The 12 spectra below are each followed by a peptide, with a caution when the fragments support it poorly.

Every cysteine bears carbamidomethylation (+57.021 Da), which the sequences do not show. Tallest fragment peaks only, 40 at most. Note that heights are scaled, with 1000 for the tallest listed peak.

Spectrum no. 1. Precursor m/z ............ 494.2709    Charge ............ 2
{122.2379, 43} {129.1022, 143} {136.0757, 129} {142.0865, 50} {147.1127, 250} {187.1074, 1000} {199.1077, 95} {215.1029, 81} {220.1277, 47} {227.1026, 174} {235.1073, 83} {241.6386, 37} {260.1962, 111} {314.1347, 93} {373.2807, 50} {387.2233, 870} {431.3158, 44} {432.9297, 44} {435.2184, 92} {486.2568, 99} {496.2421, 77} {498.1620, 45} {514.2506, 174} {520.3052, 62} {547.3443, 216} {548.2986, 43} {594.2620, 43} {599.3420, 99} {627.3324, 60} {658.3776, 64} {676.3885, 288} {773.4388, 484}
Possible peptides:
#1 DVPESSLLK	99%
Calculated monoisotopic mass: 986.5284 Da | Mass error: -1.2 ppm | Stretches of unproven order: D1-V2
Interpreted peaks:
129.1022  y1-H2O
147.1127  y1
187.1074  a2
199.1077  int. PE-CO
215.1029  b2
227.1026  int. PE
260.1962  y2
314.1347  int. PES
373.2807  y3
387.2233  y7++
514.2506  int. PESSL
547.3443  y5
627.3324  int. PESSLL
658.3776  y6-H2O
676.3885  y6
773.4388  y7

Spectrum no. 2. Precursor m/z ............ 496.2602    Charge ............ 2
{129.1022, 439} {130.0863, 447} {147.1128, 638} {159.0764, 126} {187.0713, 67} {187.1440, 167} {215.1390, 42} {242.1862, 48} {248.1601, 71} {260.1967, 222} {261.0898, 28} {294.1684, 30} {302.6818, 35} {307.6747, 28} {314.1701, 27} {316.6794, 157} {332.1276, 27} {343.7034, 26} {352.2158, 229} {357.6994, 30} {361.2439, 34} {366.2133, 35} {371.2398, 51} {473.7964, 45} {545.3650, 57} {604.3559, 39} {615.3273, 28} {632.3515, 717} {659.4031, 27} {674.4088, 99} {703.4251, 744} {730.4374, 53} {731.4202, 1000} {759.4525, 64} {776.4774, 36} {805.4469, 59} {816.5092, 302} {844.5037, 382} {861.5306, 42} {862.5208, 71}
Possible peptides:
#1 DAMEAIITK	99%
Calculated monoisotopic mass: 990.5056 Da | Mass error: +0.3 ppm | Stretches of unproven order: D1-A2, A5-I6
Interpreted peaks:
129.1022  y1-H2O
130.0863  y1-NH3
147.1128  y1
159.0764  a2
187.0713  b2
248.1601  y2
314.1701  int. EAI
332.1276  int. AME
361.2439  y3
545.3650  y5
674.4088  y6
805.4469  y7

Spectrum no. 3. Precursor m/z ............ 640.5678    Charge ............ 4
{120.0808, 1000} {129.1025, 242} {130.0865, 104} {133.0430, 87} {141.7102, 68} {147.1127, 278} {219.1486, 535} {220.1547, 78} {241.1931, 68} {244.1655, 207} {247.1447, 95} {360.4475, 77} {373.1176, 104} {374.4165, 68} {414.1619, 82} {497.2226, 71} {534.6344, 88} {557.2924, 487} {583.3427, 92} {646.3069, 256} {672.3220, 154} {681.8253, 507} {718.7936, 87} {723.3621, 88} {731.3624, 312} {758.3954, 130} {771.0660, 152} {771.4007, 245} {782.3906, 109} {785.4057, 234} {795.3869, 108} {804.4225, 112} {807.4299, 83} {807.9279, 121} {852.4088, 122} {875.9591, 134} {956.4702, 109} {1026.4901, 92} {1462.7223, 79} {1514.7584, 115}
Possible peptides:
#1 KSEQFREWAEAVQNALDPDTPK	90%
Calculated monoisotopic mass: 2558.2401 Da | Mass error: +0.8 ppm | Stretches of unproven order: K1-E10, P18-T20
Interpreted peaks:
120.0808  imm. F
129.1025  y1-H2O
130.0865  y1-NH3
147.1127  y1
244.1655  y2
557.2924  y5
646.3069  b10++
672.3220  y6
681.8253  b11++
731.3624  b12++
758.3954  b6-H2O
785.4057  y7
795.3869  b13++
852.4088  b14++

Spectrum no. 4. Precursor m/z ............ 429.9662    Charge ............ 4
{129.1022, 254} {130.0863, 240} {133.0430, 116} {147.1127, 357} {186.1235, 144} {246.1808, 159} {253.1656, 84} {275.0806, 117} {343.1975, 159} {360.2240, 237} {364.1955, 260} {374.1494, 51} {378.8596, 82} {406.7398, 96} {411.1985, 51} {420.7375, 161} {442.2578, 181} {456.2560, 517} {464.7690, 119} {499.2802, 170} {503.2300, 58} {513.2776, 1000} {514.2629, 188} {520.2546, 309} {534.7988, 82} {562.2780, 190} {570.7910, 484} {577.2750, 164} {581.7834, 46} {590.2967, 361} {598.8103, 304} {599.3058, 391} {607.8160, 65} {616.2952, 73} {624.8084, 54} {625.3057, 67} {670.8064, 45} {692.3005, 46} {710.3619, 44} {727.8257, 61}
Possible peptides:
#1 LREDGRLANDGCNVK	99%
Calculated monoisotopic mass: 1715.8373 Da | Mass error: -0.9 ppm | Stretches of unproven order: L1-D4, G5-R6
Interpreted peaks:
129.1022  y1-H2O
130.0863  y1-NH3
133.0430  imm. C(cam)
147.1127  y1
246.1808  y2
253.1656  b2-NH3
275.0806  int. CN
343.1975  y3-NH3
360.2240  y3
364.1955  b6++
374.1494  int. CNV
420.7375  b7++
456.2560  b8++
503.2300  y4-NH3
513.2776  b9++
514.2629  b4
520.2546  y4
562.2780  b10-NH3++
570.7910  b10++
577.2750  y5
590.2967  b11-H2O++
599.3058  b11++
670.8064  b12-NH3++
692.3005  y6
710.3619  b6-NH3
727.8257  b13-NH3++

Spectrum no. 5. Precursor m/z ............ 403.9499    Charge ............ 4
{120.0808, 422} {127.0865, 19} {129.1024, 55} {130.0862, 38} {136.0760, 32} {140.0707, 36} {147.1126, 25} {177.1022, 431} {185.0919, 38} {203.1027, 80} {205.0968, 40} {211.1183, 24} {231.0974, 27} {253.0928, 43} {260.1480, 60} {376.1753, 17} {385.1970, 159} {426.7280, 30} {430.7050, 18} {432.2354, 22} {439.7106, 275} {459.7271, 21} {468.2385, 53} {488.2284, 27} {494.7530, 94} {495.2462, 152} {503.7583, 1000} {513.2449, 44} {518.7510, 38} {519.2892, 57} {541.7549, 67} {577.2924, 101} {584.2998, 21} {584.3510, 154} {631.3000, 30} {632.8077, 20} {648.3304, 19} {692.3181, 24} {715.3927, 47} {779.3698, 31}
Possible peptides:
#1 TETNSIDHMPSRPK	90%
Calculated monoisotopic mass: 1611.7675 Da | Mass error: +1.9 ppm | Stretches of unproven order: T1-E2, T3-N4, S5-D7, P10-P13
Interpreted peaks:
129.1024  y1-H2O
130.0862  y1-NH3
147.1126  y1
203.1027  a2
231.0974  b2
426.7280  y7++
584.2998  y10++
584.3510  y5
632.8077  y11-NH3++
715.3927  y6

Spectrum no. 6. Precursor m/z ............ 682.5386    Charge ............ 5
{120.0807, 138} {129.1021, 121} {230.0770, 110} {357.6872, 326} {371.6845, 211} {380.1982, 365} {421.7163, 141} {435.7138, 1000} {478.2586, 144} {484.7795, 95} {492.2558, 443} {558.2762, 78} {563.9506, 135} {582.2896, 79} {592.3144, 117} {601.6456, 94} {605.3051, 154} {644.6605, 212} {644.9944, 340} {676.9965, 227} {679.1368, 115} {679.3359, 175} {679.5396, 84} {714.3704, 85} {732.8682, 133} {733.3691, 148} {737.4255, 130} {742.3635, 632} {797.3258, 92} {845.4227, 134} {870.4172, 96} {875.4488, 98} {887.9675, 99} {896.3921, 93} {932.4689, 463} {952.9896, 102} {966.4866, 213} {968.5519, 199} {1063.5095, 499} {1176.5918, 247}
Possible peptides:
#1 DNLHMEGVFDSHTVSHETYLKPQLTERPK	60%
Interpreted peaks:
120.0807  imm. F
129.1021  y1-H2O
230.0770  b2
484.7795  y8++
679.1368  prec-NH3^5
679.3359  prec-NH3^5 iso1
679.5396  prec-NH3^5 iso2
737.4255  y12++
797.3258  b7
896.3921  b8
968.5519  y8

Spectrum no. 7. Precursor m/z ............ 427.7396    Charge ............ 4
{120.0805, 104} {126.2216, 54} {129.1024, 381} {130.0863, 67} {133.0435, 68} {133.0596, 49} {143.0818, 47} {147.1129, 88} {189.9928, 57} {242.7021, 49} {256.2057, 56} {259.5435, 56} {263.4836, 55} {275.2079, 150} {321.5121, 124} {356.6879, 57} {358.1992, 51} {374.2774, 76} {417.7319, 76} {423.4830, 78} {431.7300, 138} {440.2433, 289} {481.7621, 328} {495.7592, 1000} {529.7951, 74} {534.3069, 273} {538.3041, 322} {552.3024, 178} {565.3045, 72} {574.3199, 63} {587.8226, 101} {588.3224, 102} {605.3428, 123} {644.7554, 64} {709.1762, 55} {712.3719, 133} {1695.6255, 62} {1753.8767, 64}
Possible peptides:
#1 LDRSRSFQIACVKK	99%
Calculated monoisotopic mass: 1706.9250 Da | Mass error: +2.5 ppm | Stretches of unproven order: L1-S6
Interpreted peaks:
120.0805  imm. F
129.1024  y1-H2O
130.0863  y1-NH3
133.0435  imm. C(cam)
147.1129  y1
275.2079  y2
358.1992  b6++
374.2774  y3
423.4830  prec-NH3++++
431.7300  b7++
495.7592  b8++
534.3069  y4
552.3024  b9++
587.8226  b10++
588.3224  y5-NH3
605.3428  y5

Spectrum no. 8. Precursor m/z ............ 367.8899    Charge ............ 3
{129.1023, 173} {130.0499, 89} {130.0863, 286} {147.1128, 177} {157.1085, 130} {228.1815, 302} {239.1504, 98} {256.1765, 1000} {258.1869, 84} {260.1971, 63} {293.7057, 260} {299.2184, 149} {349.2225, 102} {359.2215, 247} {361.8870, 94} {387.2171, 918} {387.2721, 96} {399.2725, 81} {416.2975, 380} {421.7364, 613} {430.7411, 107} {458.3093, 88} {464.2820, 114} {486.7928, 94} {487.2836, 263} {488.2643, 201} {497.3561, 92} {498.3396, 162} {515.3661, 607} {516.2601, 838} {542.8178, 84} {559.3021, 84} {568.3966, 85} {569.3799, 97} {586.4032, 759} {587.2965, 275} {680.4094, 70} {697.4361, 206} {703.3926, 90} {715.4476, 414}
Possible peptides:
#1 RVMEAVRLK	99%
Calculated monoisotopic mass: 1100.6488 Da | Mass error: -0.9 ppm | Stretches of unproven order: R1-V2
Interpreted peaks:
129.1023  y1-H2O
130.0863  y1-NH3
147.1128  y1
228.1815  a2
239.1504  b2-NH3
256.1765  b2
258.1869  y4++
260.1971  y2
293.7057  y5++
349.2225  y6-H2O++
359.2215  a3
361.8870  prec-H2O+++
387.2171  b3
399.2725  y3-NH3
416.2975  y3
421.7364  b7++
488.2643  a4
497.3561  y4-H2O
498.3396  y4-NH3
515.3661  y4
516.2601  b4
559.3021  a5
569.3799  y5-NH3
586.4032  y5
587.2965  b5
697.4361  y6-H2O
715.4476  y6

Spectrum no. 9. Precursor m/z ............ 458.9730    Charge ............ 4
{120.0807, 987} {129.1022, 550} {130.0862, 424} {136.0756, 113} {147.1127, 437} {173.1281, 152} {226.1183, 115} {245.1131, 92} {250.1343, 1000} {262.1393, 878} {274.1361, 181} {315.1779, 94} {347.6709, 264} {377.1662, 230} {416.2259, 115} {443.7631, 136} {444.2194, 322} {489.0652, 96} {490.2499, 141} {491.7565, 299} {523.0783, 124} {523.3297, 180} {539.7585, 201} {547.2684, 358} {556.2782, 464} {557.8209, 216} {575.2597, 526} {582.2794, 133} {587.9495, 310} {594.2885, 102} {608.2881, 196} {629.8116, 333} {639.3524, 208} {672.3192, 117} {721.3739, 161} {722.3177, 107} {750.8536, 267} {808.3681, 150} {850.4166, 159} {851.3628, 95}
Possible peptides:
#1 ASREMFEARHQLDDK	99%
Calculated monoisotopic mass: 1831.8635 Da | Mass error: -0.3 ppm | Stretches of unproven order: S2-R3, A8-R9
Interpreted peaks:
120.0807  imm. F
129.1022  y1-H2O
130.0862  y1-NH3
147.1127  y1
245.1131  y2-NH3
262.1393  y2
315.1779  b3
377.1662  y3
416.2259  a4
444.2194  b4
490.2499  y4
491.7565  y8++
539.7585  b9++
547.2684  y9-H2O++
556.2782  y9++
575.2597  b5
587.9495  y14+++
608.2881  b10++
629.8116  y10++
672.3192  b11++
750.8536  y12-H2O++
851.3628  b7

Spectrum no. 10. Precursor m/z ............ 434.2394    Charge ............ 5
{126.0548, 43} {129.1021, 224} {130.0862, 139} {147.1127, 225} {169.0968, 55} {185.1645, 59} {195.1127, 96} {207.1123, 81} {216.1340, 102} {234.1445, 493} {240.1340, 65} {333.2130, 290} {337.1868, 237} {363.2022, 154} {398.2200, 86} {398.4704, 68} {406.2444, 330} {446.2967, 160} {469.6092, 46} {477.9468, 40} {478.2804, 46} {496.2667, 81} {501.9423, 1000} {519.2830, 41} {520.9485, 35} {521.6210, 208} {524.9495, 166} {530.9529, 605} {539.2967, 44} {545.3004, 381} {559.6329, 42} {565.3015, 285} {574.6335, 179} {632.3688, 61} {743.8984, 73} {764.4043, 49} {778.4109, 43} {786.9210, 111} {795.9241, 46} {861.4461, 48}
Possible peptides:
#1 LREHLDRLRAAGDSMLVSK	90%
Calculated monoisotopic mass: 2166.1692 Da | Mass error: -3.9 ppm | Stretches of unproven order: L1-D6, R7-D13
Interpreted peaks:
129.1021  y1-H2O
130.0862  y1-NH3
147.1127  y1
216.1340  y2-H2O
234.1445  y2
333.2130  y3
446.2967  y4
501.9423  b13+++
530.9529  b14+++
574.6335  b15+++
743.8984  b13-NH3++
764.4043  b6
786.9210  b14-H2O++
795.9241  b14++
861.4461  b15++

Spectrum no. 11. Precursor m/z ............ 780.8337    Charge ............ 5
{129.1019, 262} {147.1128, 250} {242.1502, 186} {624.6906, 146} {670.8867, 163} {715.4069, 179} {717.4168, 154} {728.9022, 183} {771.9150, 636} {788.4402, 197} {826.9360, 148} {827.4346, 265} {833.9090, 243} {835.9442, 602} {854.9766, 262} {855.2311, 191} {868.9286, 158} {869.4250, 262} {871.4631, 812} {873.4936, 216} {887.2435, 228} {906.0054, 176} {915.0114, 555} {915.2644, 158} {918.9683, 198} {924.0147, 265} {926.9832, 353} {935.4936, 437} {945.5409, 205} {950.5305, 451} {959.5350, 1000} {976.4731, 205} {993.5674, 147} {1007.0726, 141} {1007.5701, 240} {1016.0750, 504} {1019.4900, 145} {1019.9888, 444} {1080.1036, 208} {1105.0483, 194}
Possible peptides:
#1 ENIQPLRGGRNLVQLGTALQAQSDVEAQRQLQLQK	90%
Calculated monoisotopic mass: 3899.1089 Da | Mass error: +5.9 ppm | Stretches of unproven order: E1-Q14, L15-G16, S23-D24, V25-Q34
Interpreted peaks:
129.1019  y1-H2O
147.1128  y1
242.1502  int. IQ
670.8867  y11++
715.4069  b13-H2O++
771.9150  y13++
788.4402  b14++
826.9360  y14-H2O++
827.4346  y14-NH3++
835.9442  y14++
871.4631  y15++
873.4936  b16++
915.0114  b17-H2O++
924.0147  b17++
926.9832  y16-NH3++
935.4936  y16++
950.5305  b18-H2O++
959.5350  b18++
1007.0726  b19-H2O++
1007.5701  b19-NH3++
1016.0750  b19++
1080.1036  b20++

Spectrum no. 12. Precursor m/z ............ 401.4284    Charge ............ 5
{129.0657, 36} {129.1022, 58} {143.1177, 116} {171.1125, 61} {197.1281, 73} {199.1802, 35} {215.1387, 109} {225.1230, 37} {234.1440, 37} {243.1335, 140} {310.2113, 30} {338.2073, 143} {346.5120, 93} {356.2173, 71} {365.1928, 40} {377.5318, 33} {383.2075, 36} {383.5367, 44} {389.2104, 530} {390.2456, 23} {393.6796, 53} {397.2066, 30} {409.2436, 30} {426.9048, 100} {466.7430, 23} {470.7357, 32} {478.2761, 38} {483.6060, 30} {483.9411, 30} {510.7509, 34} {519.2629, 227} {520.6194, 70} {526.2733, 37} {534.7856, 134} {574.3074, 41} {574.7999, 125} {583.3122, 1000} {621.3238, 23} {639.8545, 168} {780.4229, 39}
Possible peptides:
#1 ELLAQGLLPQRQHERSK	99%
Calculated monoisotopic mass: 2002.1072 Da | Mass error: -0.8 ppm | Stretches of unproven order: E1-L2, A4-Q5, G6-L7, Q10-E14, S16-K17
Interpreted peaks:
129.1022  y1-H2O
143.1177  int. GL-CO
171.1125  int. GL
215.1387  a2
225.1230  b2-H2O
234.1440  y2
243.1335  b2
338.2073  b3-H2O
356.2173  b3
389.2104  y9+++
390.2456  y3
409.2436  b4-H2O
426.9048  y10+++
483.6060  y12+++
483.9411  y12+++ iso1
526.2733  y8-NH3++
534.7856  y8++
574.3074  y9-H2O++
574.7999  y9-NH3++
583.3122  y9++
639.8545  y10++
780.4229  y13-NH3++

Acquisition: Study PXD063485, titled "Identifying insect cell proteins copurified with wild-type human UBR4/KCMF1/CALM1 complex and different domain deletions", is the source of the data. Species sampled: Trichoplusia ni. Experimental condition: strain: High Five cells; material: purified recombinant human UBR4/KCMF1/CALM1 complex with copurified insect proteins; extract: HisTrap affinity and size-exclusion purification. The sample was digested using trypsin. Fragmentation was carried out by HCD, with Orbitrap Exploris 480 as the instrument.